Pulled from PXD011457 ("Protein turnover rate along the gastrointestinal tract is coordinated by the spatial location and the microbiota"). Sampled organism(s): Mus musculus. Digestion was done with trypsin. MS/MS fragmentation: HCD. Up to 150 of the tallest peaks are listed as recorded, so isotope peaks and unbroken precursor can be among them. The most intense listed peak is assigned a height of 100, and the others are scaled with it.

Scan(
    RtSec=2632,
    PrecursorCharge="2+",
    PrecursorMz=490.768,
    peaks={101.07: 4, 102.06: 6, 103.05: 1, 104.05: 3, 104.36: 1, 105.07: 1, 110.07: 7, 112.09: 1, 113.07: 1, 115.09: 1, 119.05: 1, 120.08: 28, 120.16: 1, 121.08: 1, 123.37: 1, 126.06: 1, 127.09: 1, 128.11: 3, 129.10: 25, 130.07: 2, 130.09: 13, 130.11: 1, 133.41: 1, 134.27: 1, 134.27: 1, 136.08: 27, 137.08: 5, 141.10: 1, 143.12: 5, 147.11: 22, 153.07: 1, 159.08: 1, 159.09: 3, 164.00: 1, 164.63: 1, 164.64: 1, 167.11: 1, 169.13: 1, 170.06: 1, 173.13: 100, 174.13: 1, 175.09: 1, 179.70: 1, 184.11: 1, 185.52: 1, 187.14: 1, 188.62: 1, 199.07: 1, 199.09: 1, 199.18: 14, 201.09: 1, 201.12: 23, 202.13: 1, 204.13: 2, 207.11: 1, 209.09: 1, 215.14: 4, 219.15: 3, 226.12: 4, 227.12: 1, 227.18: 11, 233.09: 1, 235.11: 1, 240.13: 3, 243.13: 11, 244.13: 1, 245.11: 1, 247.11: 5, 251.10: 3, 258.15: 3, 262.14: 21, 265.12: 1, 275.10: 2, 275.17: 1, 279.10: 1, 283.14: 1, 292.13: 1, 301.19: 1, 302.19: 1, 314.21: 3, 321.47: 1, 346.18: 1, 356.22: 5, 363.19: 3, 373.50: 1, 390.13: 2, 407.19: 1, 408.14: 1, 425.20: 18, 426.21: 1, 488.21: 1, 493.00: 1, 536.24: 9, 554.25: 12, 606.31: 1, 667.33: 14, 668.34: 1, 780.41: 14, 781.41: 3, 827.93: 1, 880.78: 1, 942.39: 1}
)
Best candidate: SLLLEYDK
Est. probability: 99%
Chemical formula: C45H73N9O15; Calculated mass: 979.5226 Da; Bonds covered: 6 of 7; Protein match: GRIP and coiled-coil domain-containing protein 2 (Gcc2, Q8CHG3); Protein positions: 1013-1020; Protein's organism: Mus musculus; Stretches of unproven order: S1-L2
Matched peaks: a2+ (173.13), imm. Y (136.08), y1-H2O+ (129.10), b2+ (201.12), y1+ (147.11), y2+ (262.14), y3+ (425.20), y6+ (780.41), int. LL-CO (199.18), y5+ (667.33), y1-NH3+ (130.09), y4+ (554.25), int. LL (227.18), int. LE (243.13), y4-H2O+ (536.24), imm. E (102.06), imm. Y M+1 (137.08), int. LLE (356.22), int. LE-CO (215.14), y6+ M+1 (781.41), int. YD-CO (251.10), b3+ (314.21), int. EYD-H2O (390.13), y2-H2O+ (244.13), y2-NH3+ (245.11), y3+ M+1 (426.21), a2+ M+1 (174.13), y1-H2O+ M+1 (130.11), y3-H2O+ (407.19), int. YD (279.10), y5+ M+1 (668.34), b2+ M+1 (202.13), int. EYD (408.14)